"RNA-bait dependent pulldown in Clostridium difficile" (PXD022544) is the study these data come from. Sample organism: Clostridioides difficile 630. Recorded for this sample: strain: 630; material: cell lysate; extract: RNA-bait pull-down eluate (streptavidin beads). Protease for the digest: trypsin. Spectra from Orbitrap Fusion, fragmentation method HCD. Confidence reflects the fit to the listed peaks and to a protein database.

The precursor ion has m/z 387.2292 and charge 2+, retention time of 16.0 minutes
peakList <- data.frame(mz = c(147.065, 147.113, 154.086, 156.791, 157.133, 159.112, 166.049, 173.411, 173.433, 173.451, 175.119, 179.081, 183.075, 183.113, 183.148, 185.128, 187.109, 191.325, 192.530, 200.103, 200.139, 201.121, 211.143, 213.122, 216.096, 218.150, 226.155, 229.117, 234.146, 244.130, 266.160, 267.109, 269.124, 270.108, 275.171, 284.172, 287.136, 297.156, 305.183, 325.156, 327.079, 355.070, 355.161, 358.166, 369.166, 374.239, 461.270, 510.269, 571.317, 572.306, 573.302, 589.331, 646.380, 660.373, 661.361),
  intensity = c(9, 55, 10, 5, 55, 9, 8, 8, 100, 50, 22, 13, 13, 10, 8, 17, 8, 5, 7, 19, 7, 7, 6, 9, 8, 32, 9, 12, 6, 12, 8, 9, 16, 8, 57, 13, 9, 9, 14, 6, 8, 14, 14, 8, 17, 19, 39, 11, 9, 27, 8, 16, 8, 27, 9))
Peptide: LAQSVGAK (99%)
Modifications: none
Elemental formula: C33H60N10O11
Monoisotopic mass: 772.4443 Da
Mass error: -0.6 ppm
Intensity explained: 44%
Cleavages seen: 7 of 7
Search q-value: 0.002
Species: Clostridioides difficile
Neutral mass: 772.444 Da
Peaks accounted for: 275.171 -> y3+; 147.113 -> y1+; 157.133 -> a2+; 461.270 -> y5+; 218.150 -> y2+; 660.373 -> y7+; 572.306 -> y6-NH3+; 374.239 -> y4+; 185.128 -> b2+; 269.124 -> internal AQS-H2O; 589.331 -> y6+; 244.130 -> internal SVG; 571.317 -> y6-H2O+; 287.136 -> internal AQS; 200.139 -> y2-H2O+; 201.121 -> y2-NH3+